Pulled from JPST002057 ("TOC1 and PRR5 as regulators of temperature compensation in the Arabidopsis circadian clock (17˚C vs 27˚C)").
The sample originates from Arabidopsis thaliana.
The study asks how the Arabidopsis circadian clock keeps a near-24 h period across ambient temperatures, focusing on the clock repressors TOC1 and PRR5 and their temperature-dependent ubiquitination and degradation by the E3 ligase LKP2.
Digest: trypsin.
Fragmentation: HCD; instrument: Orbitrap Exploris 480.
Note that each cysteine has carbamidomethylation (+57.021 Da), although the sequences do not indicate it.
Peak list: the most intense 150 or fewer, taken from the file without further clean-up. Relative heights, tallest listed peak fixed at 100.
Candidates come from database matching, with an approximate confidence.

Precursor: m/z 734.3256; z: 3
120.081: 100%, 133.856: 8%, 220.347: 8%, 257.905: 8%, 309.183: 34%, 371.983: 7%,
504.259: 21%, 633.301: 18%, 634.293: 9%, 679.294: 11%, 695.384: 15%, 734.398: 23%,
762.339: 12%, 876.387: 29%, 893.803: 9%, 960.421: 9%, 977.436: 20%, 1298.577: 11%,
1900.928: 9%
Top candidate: VSGDSSEQISSFTNEESQNR, probable
Molecular formula: C87H137N27O40
Error: +1.5 ppm
Share of listed intensity explained: 61%
Bond coverage: 6 of 19
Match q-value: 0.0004
Fragment ions:
m/z 504.26: y4+
m/z 633.30: y5+
m/z 762.34: y6+
m/z 876.39: y7+
m/z 977.44: y8+
m/z 1298.58: y11+
m/z 960.42: y8-NH3+
m/z 120.08: imm. F